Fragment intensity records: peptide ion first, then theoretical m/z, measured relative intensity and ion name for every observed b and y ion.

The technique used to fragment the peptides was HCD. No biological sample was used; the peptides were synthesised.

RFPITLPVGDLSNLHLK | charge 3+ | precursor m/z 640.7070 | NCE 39
mz=147.113 rel=0.070 assignment=y1
mz=260.197 rel=0.110 assignment=y2
mz=304.177 rel=0.170 assignment=b2
mz=308.184 rel=0.030 assignment=b5^2
mz=364.726 rel=0.020 assignment=b6^2
mz=397.256 rel=0.310 assignment=y3
mz=401.230 rel=0.020 assignment=b3
mz=413.253 rel=0.010 assignment=b7^2
mz=470.267 rel=0.010 assignment=y8^2
mz=510.340 rel=0.090 assignment=y4
mz=514.314 rel=0.230 assignment=b4
mz=548.311 rel=0.010 assignment=y10^2
mz=596.838 rel=0.030 assignment=y11^2
mz=615.361 rel=0.820 assignment=b5
mz=624.383 rel=0.100 assignment=y5
mz=711.415 rel=0.240 assignment=y6
mz=728.445 rel=1.000 assignment=b6
mz=824.499 rel=0.160 assignment=y7
mz=825.498 rel=0.070 assignment=b7
mz=924.567 rel=0.020 assignment=b8
mz=939.526 rel=0.070 assignment=y8
mz=981.588 rel=0.010 assignment=b9
mz=996.547 rel=0.420 assignment=y9
mz=1095.616 rel=0.140 assignment=y10
mz=1096.615 rel=0.200 assignment=b10
mz=1192.668 rel=0.120 assignment=y11

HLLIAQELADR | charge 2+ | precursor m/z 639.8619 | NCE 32
mz=175.119 rel=0.210 assignment=y1
mz=251.150 rel=0.940 assignment=b2
mz=290.146 rel=0.020 assignment=y2
mz=361.183 rel=0.030 assignment=y3
mz=364.234 rel=0.230 assignment=b3
mz=474.267 rel=0.080 assignment=y4
mz=477.318 rel=0.090 assignment=b4
mz=548.355 rel=0.040 assignment=b5
mz=603.310 rel=0.050 assignment=y5
mz=676.414 rel=0.020 assignment=b6
mz=731.368 rel=0.110 assignment=y6
mz=802.405 rel=0.400 assignment=y7
mz=805.457 rel=0.020 assignment=b7
mz=915.489 rel=0.450 assignment=y8
mz=1028.573 rel=1.000 assignment=y9
mz=1104.605 rel=0.010 assignment=b10
mz=1141.658 rel=0.270 assignment=y10

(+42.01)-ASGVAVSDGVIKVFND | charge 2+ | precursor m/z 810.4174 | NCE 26
mz=248.088 rel=0.450 assignment=y2
mz=258.108 rel=0.320 assignment=b3
mz=357.177 rel=0.680 assignment=b4
mz=395.156 rel=0.250 assignment=y3
mz=428.214 rel=1.000 assignment=b5
mz=494.225 rel=0.090 assignment=y4
mz=527.282 rel=0.600 assignment=b6
mz=563.809 rel=0.120 assignment=b12^2
mz=613.343 rel=0.040 assignment=b13^2
mz=614.314 rel=0.130 assignment=b7
mz=622.320 rel=0.380 assignment=y5
mz=632.333 rel=0.030 assignment=y12^2
mz=735.404 rel=0.230 assignment=y6
mz=753.894 rel=0.030 assignment=y15^2
mz=786.363 rel=0.130 assignment=b9
mz=834.472 rel=0.040 assignment=y7
mz=885.431 rel=0.240 assignment=b10
mz=891.493 rel=0.160 assignment=y8
mz=998.515 rel=0.130 assignment=b11
mz=1006.520 rel=0.170 assignment=y9
mz=1093.552 rel=0.550 assignment=y10
mz=1192.621 rel=0.200 assignment=y11
mz=1225.679 rel=0.370 assignment=b13
mz=1263.658 rel=0.250 assignment=y12
mz=1372.747 rel=0.210 assignment=b14

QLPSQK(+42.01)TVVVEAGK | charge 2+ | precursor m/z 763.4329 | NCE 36
mz=147.113 rel=0.300 assignment=y1
mz=204.134 rel=0.790 assignment=y2
mz=242.150 rel=0.360 assignment=b2
mz=275.171 rel=1.000 assignment=y3
mz=339.203 rel=0.060 assignment=b3
mz=404.214 rel=0.660 assignment=y4
mz=503.282 rel=0.860 assignment=y5
mz=550.819 rel=0.040 assignment=y10^2
mz=554.293 rel=0.030 assignment=b5
mz=602.351 rel=0.760 assignment=y6
mz=642.862 rel=0.500 assignment=y12^2
mz=699.404 rel=0.030 assignment=y13^2
mz=701.419 rel=0.500 assignment=y7
mz=802.467 rel=0.780 assignment=y8
mz=972.572 rel=0.550 assignment=y9
mz=1100.631 rel=0.140 assignment=y10
mz=1187.663 rel=0.410 assignment=y11
mz=1284.716 rel=0.520 assignment=y12

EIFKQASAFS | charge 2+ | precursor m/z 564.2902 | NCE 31
mz=106.050 rel=0.240 assignment=y1
mz=243.134 rel=0.730 assignment=b2
mz=253.118 rel=0.850 assignment=y2
mz=359.200 rel=0.040 assignment=b6^2
mz=390.202 rel=0.050 assignment=b3
mz=402.716 rel=0.100 assignment=b7^2
mz=438.235 rel=0.100 assignment=b8^2
mz=646.356 rel=0.090 assignment=b5
mz=717.393 rel=0.160 assignment=b6
mz=738.378 rel=0.090 assignment=y7
mz=804.425 rel=0.160 assignment=b7
mz=875.462 rel=1.000 assignment=b8
mz=885.446 rel=0.400 assignment=y8
mz=1022.531 rel=0.080 assignment=b9

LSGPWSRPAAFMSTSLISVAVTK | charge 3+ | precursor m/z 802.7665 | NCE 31
mz=147.113 rel=0.320 assignment=y1
mz=201.123 rel=0.420 assignment=b2
mz=248.160 rel=0.460 assignment=y2
mz=258.145 rel=0.150 assignment=b3
mz=347.229 rel=0.230 assignment=y3
mz=418.266 rel=0.410 assignment=y4
mz=476.754 rel=0.090 assignment=b9^2
mz=512.272 rel=0.140 assignment=b10^2
mz=517.334 rel=0.250 assignment=y5
mz=585.806 rel=0.330 assignment=b11^2
mz=604.366 rel=0.840 assignment=y6
mz=651.327 rel=0.250 assignment=b12^2
mz=694.843 rel=0.160 assignment=b13^2
mz=717.451 rel=1.000 assignment=y7
mz=830.535 rel=0.450 assignment=y8
mz=917.567 rel=0.630 assignment=y9
mz=933.511 rel=0.170 assignment=y18^2
mz=1018.614 rel=0.450 assignment=y10
mz=1023.537 rel=0.540 assignment=b10
mz=1075.077 rel=0.130 assignment=y20^2
mz=1103.588 rel=0.290 assignment=y21^2
mz=1105.646 rel=0.560 assignment=y11
mz=1147.104 rel=0.290 assignment=y22^2
mz=1170.605 rel=0.750 assignment=b11
mz=1301.646 rel=0.290 assignment=b12

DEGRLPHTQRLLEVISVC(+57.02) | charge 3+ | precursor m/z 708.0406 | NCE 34
mz=179.048 rel=1.000 assignment=y1
mz=278.117 rel=0.130 assignment=y2
mz=365.149 rel=0.010 assignment=y3
mz=403.201 rel=0.020 assignment=b7^2
mz=458.199 rel=0.020 assignment=b4
mz=571.283 rel=0.010 assignment=b5
mz=595.805 rel=0.010 assignment=b10^2
mz=708.889 rel=0.020 assignment=b12^2
mz=773.410 rel=0.190 assignment=b13^2
mz=822.944 rel=0.140 assignment=b14^2
mz=879.487 rel=0.080 assignment=b15^2
mz=923.003 rel=0.130 assignment=b16^2
mz=972.537 rel=0.030 assignment=b17^2

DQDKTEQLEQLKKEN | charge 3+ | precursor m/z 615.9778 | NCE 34
mz=133.061 rel=1.000 assignment=y1
mz=244.093 rel=0.670 assignment=b2
mz=262.103 rel=0.050 assignment=y2
mz=316.192 rel=0.050 assignment=y5^2
mz=359.120 rel=0.110 assignment=b3
mz=359.156 rel=0.120 assignment=b6^2
mz=380.222 rel=0.050 assignment=y6^2
mz=390.198 rel=0.370 assignment=y3
mz=423.185 rel=0.140 assignment=b7^2
mz=444.743 rel=0.060 assignment=y7^2
mz=479.727 rel=0.030 assignment=b8^2
mz=487.215 rel=0.040 assignment=b4
mz=501.285 rel=0.110 assignment=y8^2
mz=518.293 rel=0.260 assignment=y4
mz=544.249 rel=0.020 assignment=b9^2
mz=565.314 rel=0.030 assignment=y9^2
mz=588.262 rel=0.050 assignment=b5
mz=629.836 rel=0.030 assignment=y10^2
mz=631.377 rel=0.130 assignment=y5
mz=680.359 rel=0.090 assignment=y11^2
mz=717.305 rel=0.090 assignment=b6
mz=744.407 rel=0.060 assignment=y12^2
mz=759.436 rel=0.070 assignment=y6
mz=792.915 rel=0.030 assignment=b13^2
mz=801.920 rel=0.090 assignment=y13^2
mz=845.364 rel=0.160 assignment=b7
mz=857.436 rel=0.030 assignment=b14^2
mz=888.479 rel=0.080 assignment=y7
mz=958.448 rel=0.030 assignment=b8

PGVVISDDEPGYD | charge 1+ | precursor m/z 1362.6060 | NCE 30
mz=155.081 rel=0.300 assignment=b2
mz=254.150 rel=0.690 assignment=b3
mz=297.108 rel=0.080 assignment=y2
mz=353.218 rel=1.000 assignment=b4
mz=451.182 rel=0.900 assignment=y4
mz=466.302 rel=0.430 assignment=b5
mz=553.334 rel=0.150 assignment=b6
mz=668.361 rel=0.290 assignment=b7
mz=783.388 rel=0.390 assignment=b8
mz=912.431 rel=0.450 assignment=b9

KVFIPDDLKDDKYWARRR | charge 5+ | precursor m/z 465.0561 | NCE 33
mz=175.119 rel=0.610 assignment=y1
mz=228.171 rel=0.091 assignment=b2
mz=279.683 rel=0.026 assignment=y4^2
mz=303.172 rel=0.091 assignment=y6^3
mz=331.220 rel=0.013 assignment=y2
mz=345.870 rel=0.117 assignment=y7^3
mz=372.722 rel=0.234 assignment=y5^2
mz=375.239 rel=0.558 assignment=b3
mz=384.212 rel=0.351 assignment=y8^3
mz=422.555 rel=0.065 assignment=y9^3
mz=454.254 rel=0.390 assignment=y6^2
mz=465.253 rel=0.429 assignment=y10^3
mz=488.323 rel=0.312 assignment=b4
mz=502.948 rel=0.351 assignment=y11^3
mz=518.302 rel=0.455 assignment=y7^2
mz=541.290 rel=0.312 assignment=y12^3
mz=575.815 rel=0.377 assignment=y8^2
mz=579.632 rel=0.558 assignment=y13^3
mz=586.322 rel=0.065 assignment=b10^2
mz=611.983 rel=0.922 assignment=y14^3
mz=612.317 rel=1.000 assignment=b15^3
mz=633.329 rel=0.597 assignment=y9^2
mz=697.376 rel=0.416 assignment=y10^2
mz=700.403 rel=0.026 assignment=b6
mz=707.882 rel=0.065 assignment=b12^2
mz=753.918 rel=0.130 assignment=y11^2
mz=811.432 rel=0.169 assignment=y12^2
mz=815.430 rel=0.039 assignment=b7
mz=868.945 rel=0.117 assignment=y13^2
mz=917.471 rel=0.026 assignment=y14^2

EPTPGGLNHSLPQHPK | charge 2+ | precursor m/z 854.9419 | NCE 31
mz=147.113 rel=0.150 assignment=y1
mz=227.103 rel=0.060 assignment=b2
mz=244.166 rel=0.890 assignment=y2
mz=328.150 rel=0.100 assignment=b3
mz=381.224 rel=0.280 assignment=y3
mz=606.336 rel=0.690 assignment=y5
mz=614.333 rel=0.070 assignment=y11^2
mz=691.370 rel=1.000 assignment=y13^2
mz=719.420 rel=0.100 assignment=y6
mz=733.363 rel=0.150 assignment=b14^2
mz=741.894 rel=0.140 assignment=y14^2
mz=806.452 rel=0.190 assignment=y7
mz=943.511 rel=0.170 assignment=y8
mz=990.464 rel=0.080 assignment=b10
mz=1057.554 rel=0.240 assignment=y9
mz=1103.548 rel=0.150 assignment=b11
mz=1284.681 rel=0.090 assignment=y12
mz=1381.734 rel=0.380 assignment=y13
mz=1465.718 rel=0.120 assignment=b14

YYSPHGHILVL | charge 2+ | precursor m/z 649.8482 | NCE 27
mz=132.102 rel=0.130 assignment=y1
mz=231.170 rel=0.420 assignment=y2
mz=327.134 rel=0.280 assignment=b2
mz=344.254 rel=0.050 assignment=y3
mz=414.166 rel=0.120 assignment=b3
mz=421.683 rel=0.080 assignment=b7^2
mz=478.225 rel=0.470 assignment=b8^2
mz=486.785 rel=0.100 assignment=y9^2
mz=534.767 rel=1.000 assignment=b9^2
mz=584.301 rel=0.720 assignment=b10^2
mz=648.278 rel=0.060 assignment=b5
mz=788.478 rel=0.090 assignment=y7
mz=842.358 rel=0.230 assignment=b7
mz=885.531 rel=0.250 assignment=y8
mz=955.442 rel=0.390 assignment=b8
mz=972.562 rel=0.320 assignment=y9
mz=1068.526 rel=0.520 assignment=b9
mz=1167.595 rel=0.050 assignment=b10

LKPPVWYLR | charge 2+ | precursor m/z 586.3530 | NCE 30
mz=242.186 rel=0.050 assignment=b2
mz=417.237 rel=0.080 assignment=y6^2
mz=465.763 rel=1.000 assignment=y7^2
mz=529.811 rel=0.020 assignment=y8^2
mz=637.346 rel=0.030 assignment=y4
mz=736.414 rel=0.020 assignment=y5
mz=833.467 rel=0.110 assignment=y6
mz=930.520 rel=0.330 assignment=y7